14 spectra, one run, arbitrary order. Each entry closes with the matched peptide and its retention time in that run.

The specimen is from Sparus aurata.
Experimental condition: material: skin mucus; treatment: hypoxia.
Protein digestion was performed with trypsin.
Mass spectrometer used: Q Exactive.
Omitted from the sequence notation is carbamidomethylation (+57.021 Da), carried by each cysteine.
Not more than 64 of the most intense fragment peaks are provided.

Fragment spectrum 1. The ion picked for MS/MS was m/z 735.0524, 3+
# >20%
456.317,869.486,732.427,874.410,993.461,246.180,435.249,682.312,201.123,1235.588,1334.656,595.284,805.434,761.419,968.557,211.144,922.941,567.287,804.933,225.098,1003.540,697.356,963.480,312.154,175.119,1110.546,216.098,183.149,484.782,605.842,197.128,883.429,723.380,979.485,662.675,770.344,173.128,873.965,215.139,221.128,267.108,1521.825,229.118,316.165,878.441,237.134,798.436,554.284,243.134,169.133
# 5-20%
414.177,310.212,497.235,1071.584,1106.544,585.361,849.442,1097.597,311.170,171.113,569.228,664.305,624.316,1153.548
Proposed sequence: ISQEHSPVDLEVHFEPLVK, near certain
Interpreted peaks:
| m/z | ion |
|---|---|
| 246.180 | y2 |
| 456.317 | y4 |
| 585.361 | y5 |
| 732.427 | y6 |
| 869.486 | y7 |
| 435.249 | y7^2 |
| 968.557 | y8 |
| 484.782 | y8^2 |
| 1097.597 | y9 |
| 605.842 | y10^2 |
| 1521.825 | y13 |
| 761.419 | y13^2 |
| 804.933 | y14^2 |
| 697.356 | y18^3 |
| 201.123 | b2 |
| 595.284 | b5 |
| 682.312 | b6 |
| 878.441 | b8 |
| 993.461 | b9 |
| 497.235 | b9^2 |
| 1106.544 | b10 |
| 1235.588 | b11 |
| 1334.656 | b12 |
| 874.410 | b15^2 |
| 922.941 | b16^2 |
| 979.485 | b17^2 |
| 311.170 | b3-H2O |
| 312.154 | b3-NH3 |
| 664.305 | b6-H2O |
| 173.128 | a2 |
| 567.287 | a5 |
| 169.133 | int. PV-CO |
| 183.149 | int. PL-CO |
| 197.128 | int. PV |
| 211.144 | int. PL |
| 215.139 | int. LE-CO |
| 216.098 | int. SQ |
| 225.098 | int. HS |
| 229.118 | int. DL |
| 237.134 | int. VH |
| 243.134 | int. LE |
| 267.108 | int. EH |
| 310.212 | int. PLV |
| 414.177 | int. HFE |
| 554.284 | int. PVDLE |
| 805.434 | y14^2+i |
Eluted at 113.3 min

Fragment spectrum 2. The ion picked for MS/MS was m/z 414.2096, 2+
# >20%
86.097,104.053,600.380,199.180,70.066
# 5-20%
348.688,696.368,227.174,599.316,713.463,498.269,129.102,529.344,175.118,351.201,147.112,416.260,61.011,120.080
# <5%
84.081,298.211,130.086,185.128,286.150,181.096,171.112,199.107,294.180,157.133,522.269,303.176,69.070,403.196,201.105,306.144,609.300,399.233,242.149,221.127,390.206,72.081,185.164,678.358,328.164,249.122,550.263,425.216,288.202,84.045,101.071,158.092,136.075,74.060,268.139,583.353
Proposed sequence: MPTFGFK, near certain
Interpreted peaks:
| m/z | ion |
|---|---|
| 147.112 | y1 |
| 294.180 | y2 |
| 351.201 | y3 |
| 498.269 | y4 |
| 599.316 | y5 |
| 696.368 | y6 |
| 348.688 | y6^2 |
| 129.102 | y1-H2O |
| 130.086 | y1-NH3 |
| 678.358 | y6-H2O |
| 201.105 | a2 |
| 306.144 | int. TFG |
| 403.196 | int. PTFG |
| 550.263 | int. PTFGF |
| 70.066 | Imm-P |
| 74.060 | Imm-T |
| 84.081 | Imm-K-NH3 |
| 104.053 | Imm-M |
| 120.080 | Imm-F |
Eluted at 81.5 min

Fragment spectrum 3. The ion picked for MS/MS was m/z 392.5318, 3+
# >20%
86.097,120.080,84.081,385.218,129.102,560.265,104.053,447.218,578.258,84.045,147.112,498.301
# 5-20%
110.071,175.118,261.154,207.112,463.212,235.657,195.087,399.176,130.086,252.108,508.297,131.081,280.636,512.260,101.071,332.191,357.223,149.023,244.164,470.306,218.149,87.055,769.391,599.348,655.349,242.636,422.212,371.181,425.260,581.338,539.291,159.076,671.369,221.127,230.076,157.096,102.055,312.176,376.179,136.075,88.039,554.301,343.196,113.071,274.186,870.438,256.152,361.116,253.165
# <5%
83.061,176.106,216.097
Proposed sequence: ASFTNTELHR, near certain
Interpreted peaks:
| m/z | ion |
|---|---|
| 175.118 | y1 |
| 312.176 | y2 |
| 425.260 | y3 |
| 554.301 | y4 |
| 655.349 | y5 |
| 769.391 | y6 |
| 870.438 | y7 |
| 159.076 | b2 |
| 131.081 | a2 |
| 84.045 | Imm-E-H2O |
| 86.097 | Imm-L/I |
| 87.055 | Imm-N |
| 102.055 | Imm-E |
| 110.071 | Imm-H |
| 120.080 | Imm-F |
Further peaks fit a co-eluting peptide: GHGFITPSDGGK (3+), giving y1 147.112, b2 195.087, b3 252.108, y3 261.154, y4 376.179, b4 399.176, y5 463.212, b5 512.260, y6 560.265
Eluted at 28.4 min

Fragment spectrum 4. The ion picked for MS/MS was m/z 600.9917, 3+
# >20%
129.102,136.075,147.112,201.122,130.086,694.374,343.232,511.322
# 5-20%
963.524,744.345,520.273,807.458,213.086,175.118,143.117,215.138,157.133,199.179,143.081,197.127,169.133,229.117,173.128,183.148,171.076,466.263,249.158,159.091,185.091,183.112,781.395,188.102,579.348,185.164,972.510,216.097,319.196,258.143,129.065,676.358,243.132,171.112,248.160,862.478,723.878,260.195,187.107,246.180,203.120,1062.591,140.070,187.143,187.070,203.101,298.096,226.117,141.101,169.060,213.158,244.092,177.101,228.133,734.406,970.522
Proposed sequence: NTLICHVTGFFPAPVK, very likely
Interpreted peaks:
| m/z | ion |
|---|---|
| 147.112 | y1 |
| 246.180 | y2 |
| 343.232 | y3 |
| 511.322 | y5 |
| 862.478 | y8 |
| 963.524 | y9 |
| 1062.591 | y10 |
| 216.097 | b2 |
| 129.102 | y1-H2O |
| 130.086 | y1-NH3 |
| 188.102 | a2 |
Eluted at 125.0 min

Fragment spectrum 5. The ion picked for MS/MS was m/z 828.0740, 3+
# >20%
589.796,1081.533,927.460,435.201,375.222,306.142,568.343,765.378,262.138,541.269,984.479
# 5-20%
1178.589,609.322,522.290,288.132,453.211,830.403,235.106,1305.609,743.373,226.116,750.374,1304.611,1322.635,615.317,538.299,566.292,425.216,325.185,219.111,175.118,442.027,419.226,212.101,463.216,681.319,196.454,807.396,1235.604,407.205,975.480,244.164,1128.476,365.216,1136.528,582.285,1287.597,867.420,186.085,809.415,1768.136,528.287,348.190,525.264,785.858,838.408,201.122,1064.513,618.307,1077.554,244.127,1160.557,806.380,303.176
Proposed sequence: GELGPAGPAGPAGQSGPPGPSGASGPAGAR, near certain
Interpreted peaks:
| m/z | ion |
|---|---|
| 175.118 | y1 |
| 303.176 | y3 |
| 528.287 | y6 |
| 615.317 | y7 |
| 743.373 | y9 |
| 830.403 | y10 |
| 927.460 | y11 |
| 984.479 | y12 |
| 1081.533 | y13 |
| 541.269 | y13^2 |
| 1178.589 | y14 |
| 589.796 | y14^2 |
| 1235.604 | y15 |
| 618.307 | y15^2 |
| 1322.635 | y16 |
| 838.408 | y20^2 |
| 525.264 | b6 |
| 582.285 | b7 |
| 750.374 | b9 |
| 807.396 | b10 |
| 975.480 | b12 |
| 1160.557 | b14 |
| 1304.611 | b16 |
| 1064.513 | y13-NH3 |
| 1305.609 | y16-NH3 |
| 1287.597 | b16-NH3 |
| 186.085 | int. GQ |
| 226.116 | int. GPA |
Eluted at 63.4 min

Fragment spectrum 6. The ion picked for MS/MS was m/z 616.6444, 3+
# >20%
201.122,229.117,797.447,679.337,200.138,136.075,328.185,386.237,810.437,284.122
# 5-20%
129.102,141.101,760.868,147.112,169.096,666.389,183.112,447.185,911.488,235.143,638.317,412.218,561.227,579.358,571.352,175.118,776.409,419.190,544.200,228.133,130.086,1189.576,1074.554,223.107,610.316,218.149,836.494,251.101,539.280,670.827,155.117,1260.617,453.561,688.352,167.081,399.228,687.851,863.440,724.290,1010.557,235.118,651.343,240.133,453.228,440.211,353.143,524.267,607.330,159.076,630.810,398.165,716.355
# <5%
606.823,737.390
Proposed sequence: DLVYPADYNPEGKPAAK, near certain
Interpreted peaks:
| m/z | ion |
|---|---|
| 147.112 | y1 |
| 218.149 | y2 |
| 386.237 | y4 |
| 571.352 | y6 |
| 797.447 | y8 |
| 399.228 | y8^2 |
| 911.488 | y9 |
| 1074.554 | y10 |
| 1189.576 | y11 |
| 1260.617 | y12 |
| 630.810 | y12^2 |
| 679.337 | y13^2 |
| 760.868 | y14^2 |
| 229.117 | b2 |
| 328.185 | b3 |
| 129.102 | y1-H2O |
| 130.086 | y1-NH3 |
| 200.138 | y2-H2O |
| 670.827 | y13-NH3^2 |
| 201.122 | a2 |
| 141.101 | int. PA-CO |
| 169.096 | int. PA |
| 240.133 | int. PAA |
| 284.122 | int. PAD |
| 398.165 | int. NPEG |
| 412.218 | int. PEGK |
| 447.185 | int. YPAD |
| 561.227 | int. PADYN |
| 136.075 | Imm-Y |
Eluted at 65.5 min

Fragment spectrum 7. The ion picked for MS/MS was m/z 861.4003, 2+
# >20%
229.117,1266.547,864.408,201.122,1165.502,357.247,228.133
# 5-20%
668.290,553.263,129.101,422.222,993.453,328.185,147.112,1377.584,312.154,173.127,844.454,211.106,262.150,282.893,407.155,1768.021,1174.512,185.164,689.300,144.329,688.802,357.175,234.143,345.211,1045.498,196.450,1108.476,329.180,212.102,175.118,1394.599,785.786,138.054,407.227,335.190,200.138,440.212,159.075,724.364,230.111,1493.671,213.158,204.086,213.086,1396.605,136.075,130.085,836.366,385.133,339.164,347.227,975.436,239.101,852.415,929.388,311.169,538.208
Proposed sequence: VEVQTGDEPVDMSTSK, near certain
Interpreted peaks:
| m/z | ion |
|---|---|
| 147.112 | y1 |
| 234.143 | y2 |
| 335.190 | y3 |
| 422.222 | y4 |
| 553.263 | y5 |
| 668.290 | y6 |
| 864.408 | y8 |
| 993.453 | y9 |
| 1108.476 | y10 |
| 1165.502 | y11 |
| 1266.547 | y12 |
| 1394.599 | y13 |
| 1493.671 | y14 |
| 229.117 | b2 |
| 328.185 | b3 |
| 129.101 | y1-H2O |
| 130.085 | y1-NH3 |
| 975.436 | y9-H2O |
| 1377.584 | y13-NH3 |
| 688.802 | y13-H2O^2 |
| 211.106 | b2-H2O |
| 201.122 | a2 |
| 159.075 | int. TG |
| 200.138 | int. VQ-CO |
| 212.102 | int. QT-H2O |
| 228.133 | int. VQ |
| 230.111 | int. QT |
| 311.169 | int. VQT-H2O |
| 312.154 | int. PVD |
| 329.180 | int. VQT |
| 339.164 | int. EVQ-H2O |
| 357.175 | int. EVQ |
| 407.155 | int. MSTS |
| 689.300 | y13-H2O^2+i |
Eluted at 50.4 min

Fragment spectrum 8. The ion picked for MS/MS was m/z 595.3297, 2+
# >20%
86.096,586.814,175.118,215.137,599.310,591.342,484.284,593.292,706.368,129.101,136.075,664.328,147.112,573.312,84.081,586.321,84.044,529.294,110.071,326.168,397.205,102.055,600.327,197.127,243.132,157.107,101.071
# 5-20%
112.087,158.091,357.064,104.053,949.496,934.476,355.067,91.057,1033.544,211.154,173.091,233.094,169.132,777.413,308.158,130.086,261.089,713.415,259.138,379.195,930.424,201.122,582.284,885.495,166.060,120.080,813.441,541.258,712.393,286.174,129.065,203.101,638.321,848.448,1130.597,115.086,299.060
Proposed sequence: RVLDDLTTTR, near certain
Interpreted peaks:
| m/z | ion |
|---|---|
| 175.118 | y1 |
| 591.342 | y5 |
| 706.368 | y6 |
| 934.476 | y8 |
| 1033.544 | y9 |
| 484.284 | b4 |
| 599.310 | b5 |
| 712.393 | b6 |
| 813.441 | b7 |
| 157.107 | y1-H2O |
| 158.091 | y1-NH3 |
| 259.138 | y2-NH3 |
| 582.284 | b5-NH3 |
| 586.321 | precursor-H2O^2 |
| 586.814 | precursor-NH3^2 |
| 86.096 | Imm-L/I |
| 112.087 | Imm-R-NH3 |
Eluted at 45.0 min

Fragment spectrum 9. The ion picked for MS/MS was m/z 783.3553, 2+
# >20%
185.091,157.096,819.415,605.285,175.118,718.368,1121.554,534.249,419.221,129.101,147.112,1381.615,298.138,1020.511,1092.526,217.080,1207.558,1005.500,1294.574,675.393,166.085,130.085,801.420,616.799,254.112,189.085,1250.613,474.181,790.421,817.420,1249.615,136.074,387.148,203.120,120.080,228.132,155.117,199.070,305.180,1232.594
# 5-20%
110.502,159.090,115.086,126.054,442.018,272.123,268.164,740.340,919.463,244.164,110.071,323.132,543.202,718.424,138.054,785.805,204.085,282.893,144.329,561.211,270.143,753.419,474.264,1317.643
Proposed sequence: SPSSDSWTIADNSAK, near certain
Interpreted peaks:
| m/z | ion |
|---|---|
| 147.112 | y1 |
| 305.180 | y3 |
| 419.221 | y4 |
| 534.249 | y5 |
| 605.285 | y6 |
| 718.368 | y7 |
| 819.415 | y8 |
| 1005.500 | y9 |
| 1092.526 | y10 |
| 1207.558 | y11 |
| 1294.574 | y12 |
| 1381.615 | y13 |
| 185.091 | b2 |
| 272.123 | b3 |
| 474.181 | b5 |
| 561.211 | b6 |
| 129.101 | y1-H2O |
| 130.085 | y1-NH3 |
| 254.112 | b3-H2O |
| 543.202 | b6-H2O |
| 157.096 | a2 |
| 387.148 | int. PSSD |
| 159.090 | Imm-W |
Further peaks fit a co-eluting peptide: DTVQTTEDQIMKR (2+), giving y1 175.118, b2 217.080, y5 675.393, y6 790.421, y7 919.463, y8 1020.511, y9 1121.554, y10 1249.615
Eluted at 54.9 min

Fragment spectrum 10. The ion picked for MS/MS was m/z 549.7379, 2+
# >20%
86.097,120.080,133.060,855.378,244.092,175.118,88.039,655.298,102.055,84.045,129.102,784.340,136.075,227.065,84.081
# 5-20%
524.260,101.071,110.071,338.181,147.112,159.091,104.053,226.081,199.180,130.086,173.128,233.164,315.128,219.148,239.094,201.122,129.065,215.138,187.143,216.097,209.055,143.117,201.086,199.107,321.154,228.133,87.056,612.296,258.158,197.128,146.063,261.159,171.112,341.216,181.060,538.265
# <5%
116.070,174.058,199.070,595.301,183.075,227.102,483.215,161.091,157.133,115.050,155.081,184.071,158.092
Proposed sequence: DQAEMWYR, near certain
Interpreted peaks:
| m/z | ion |
|---|---|
| 175.118 | y1 |
| 338.181 | y2 |
| 524.260 | y3 |
| 655.298 | y4 |
| 784.340 | y5 |
| 855.378 | y6 |
| 244.092 | b2 |
| 315.128 | b3 |
| 158.092 | y1-NH3 |
| 321.154 | y2-NH3 |
| 483.215 | y7-H2O^2 |
| 226.081 | b2-H2O |
| 227.065 | b2-NH3 |
| 88.039 | a1 |
| 216.097 | a2 |
| 84.045 | Imm-E-H2O |
| 101.071 | Imm-Q |
| 102.055 | Imm-E |
| 104.053 | Imm-M |
| 136.075 | Imm-Y |
| 159.091 | Imm-W |
Eluted at 68.9 min

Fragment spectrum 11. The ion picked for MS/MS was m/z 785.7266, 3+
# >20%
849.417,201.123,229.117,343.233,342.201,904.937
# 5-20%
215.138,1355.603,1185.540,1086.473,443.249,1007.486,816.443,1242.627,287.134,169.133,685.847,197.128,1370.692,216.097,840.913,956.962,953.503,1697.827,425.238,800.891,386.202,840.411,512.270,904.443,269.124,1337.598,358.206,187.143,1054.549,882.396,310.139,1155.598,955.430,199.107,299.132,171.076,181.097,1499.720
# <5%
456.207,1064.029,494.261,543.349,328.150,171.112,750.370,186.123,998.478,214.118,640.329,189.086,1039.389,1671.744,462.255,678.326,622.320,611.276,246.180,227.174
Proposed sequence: DLLTSQPTEGASTTHGSETVPVK, near certain
Interpreted peaks:
| m/z | ion |
|---|---|
| 246.180 | y2 |
| 343.233 | y3 |
| 543.349 | y5 |
| 816.443 | y8 |
| 953.503 | y9 |
| 1054.549 | y10 |
| 1155.598 | y11 |
| 1242.627 | y12 |
| 1370.692 | y14 |
| 685.847 | y14^2 |
| 1499.720 | y15 |
| 750.370 | y15^2 |
| 800.891 | y16^2 |
| 1697.827 | y17 |
| 849.417 | y17^2 |
| 956.962 | y19^2 |
| 1007.486 | y20^2 |
| 1064.029 | y21^2 |
| 229.117 | b2 |
| 342.201 | b3 |
| 443.249 | b4 |
| 840.411 | y17-H2O^2 |
| 840.913 | y17-NH3^2 |
| 904.443 | y18-H2O^2 |
| 904.937 | y18-NH3^2 |
| 425.238 | b4-H2O |
| 512.270 | b5-H2O |
| 640.329 | b6-H2O |
| 201.123 | a2 |
| 169.133 | int. VP-CO |
| 171.076 | int. TS-H2O |
| 171.112 | int. PT-CO |
| 181.097 | int. PT-H2O |
| 187.143 | int. LT-CO |
| 189.086 | int. TS |
| 197.128 | int. VP |
| 199.107 | int. PT |
| 215.138 | int. LT |
| 216.097 | int. SQ |
| 227.174 | int. LL |
| 310.139 | int. PTE-H2O |
| 328.150 | int. PTE |
| 456.207 | int. QPTE |
Eluted at 62.6 min

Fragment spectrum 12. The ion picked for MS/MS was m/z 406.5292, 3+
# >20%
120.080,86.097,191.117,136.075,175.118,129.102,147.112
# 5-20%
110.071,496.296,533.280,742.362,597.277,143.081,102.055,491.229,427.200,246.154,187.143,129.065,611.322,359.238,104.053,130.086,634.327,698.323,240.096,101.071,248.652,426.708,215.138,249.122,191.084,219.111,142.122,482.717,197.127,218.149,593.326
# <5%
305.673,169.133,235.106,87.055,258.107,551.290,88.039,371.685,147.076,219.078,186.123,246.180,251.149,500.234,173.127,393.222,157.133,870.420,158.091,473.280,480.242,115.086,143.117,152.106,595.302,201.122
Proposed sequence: AFEQMDHLAR, near certain
Interpreted peaks:
| m/z | ion |
|---|---|
| 175.118 | y1 |
| 246.154 | y2 |
| 359.238 | y3 |
| 496.296 | y4 |
| 248.652 | y4^2 |
| 611.322 | y5 |
| 742.362 | y6 |
| 371.685 | y6^2 |
| 870.420 | y7 |
| 500.234 | y8^2 |
| 219.111 | b2 |
| 158.091 | y1-NH3 |
| 426.708 | y7-H2O^2 |
| 427.200 | y7-NH3^2 |
| 491.229 | y8-H2O^2 |
| 191.117 | a2 |
| 240.096 | int. EQ-H2O |
| 251.149 | int. HL |
| 258.107 | int. EQ |
| 86.097 | Imm-L/I |
| 88.039 | Imm-D |
| 101.071 | Imm-Q |
| 102.055 | Imm-E |
| 104.053 | Imm-M |
| 110.071 | Imm-H |
| 120.080 | Imm-F |
Eluted at 50.7 min

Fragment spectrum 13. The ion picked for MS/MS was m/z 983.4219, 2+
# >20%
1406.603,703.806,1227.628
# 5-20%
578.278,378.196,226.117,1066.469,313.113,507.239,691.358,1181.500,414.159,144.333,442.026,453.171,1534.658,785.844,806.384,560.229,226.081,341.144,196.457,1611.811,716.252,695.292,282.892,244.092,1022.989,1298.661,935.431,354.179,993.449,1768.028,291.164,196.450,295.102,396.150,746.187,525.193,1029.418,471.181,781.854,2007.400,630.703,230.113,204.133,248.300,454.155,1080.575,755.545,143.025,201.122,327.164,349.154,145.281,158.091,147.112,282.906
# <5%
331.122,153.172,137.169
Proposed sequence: ENSTGAPQDMEDLAESSGK, near certain
Interpreted peaks:
| m/z | ion |
|---|---|
| 147.112 | y1 |
| 204.133 | y2 |
| 291.164 | y3 |
| 378.196 | y4 |
| 507.239 | y5 |
| 578.278 | y6 |
| 691.358 | y7 |
| 806.384 | y8 |
| 935.431 | y9 |
| 1066.469 | y10 |
| 1181.500 | y11 |
| 1406.603 | y13 |
| 703.806 | y13^2 |
| 1534.658 | y15 |
| 244.092 | b2 |
| 331.122 | b3 |
| 560.229 | b6 |
| 695.292 | y13-NH3^2 |
| 226.081 | b2-H2O |
| 313.113 | b3-H2O |
| 414.159 | b4-H2O |
| 471.181 | b5-H2O |
| 226.117 | int. PQ |
| 230.113 | int. TGA |
| 327.164 | int. TGAP |
| 341.144 | int. PQD |
| 716.252 | int. PQDMED |
Eluted at 68.9 min

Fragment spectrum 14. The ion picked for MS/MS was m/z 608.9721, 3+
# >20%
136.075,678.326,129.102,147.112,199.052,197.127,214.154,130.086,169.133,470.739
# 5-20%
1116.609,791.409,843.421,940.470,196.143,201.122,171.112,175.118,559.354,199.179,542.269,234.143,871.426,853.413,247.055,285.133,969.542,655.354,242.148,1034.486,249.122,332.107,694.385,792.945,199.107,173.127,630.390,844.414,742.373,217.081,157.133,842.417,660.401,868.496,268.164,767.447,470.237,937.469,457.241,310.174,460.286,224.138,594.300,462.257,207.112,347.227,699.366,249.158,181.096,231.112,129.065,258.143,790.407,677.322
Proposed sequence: YAHGLISEYISEDLSK, near certain
Interpreted peaks:
| m/z | ion |
|---|---|
| 147.112 | y1 |
| 234.143 | y2 |
| 347.227 | y3 |
| 462.257 | y4 |
| 678.326 | y6 |
| 791.409 | y7 |
| 542.269 | b5 |
| 655.354 | b6 |
| 871.426 | b8 |
| 1034.486 | b9 |
| 129.102 | y1-H2O |
| 130.086 | y1-NH3 |
| 853.413 | b8-H2O |
| 207.112 | a2 |
| 332.107 | int. SED |
| 136.075 | Imm-Y |
Eluted at 129.1 min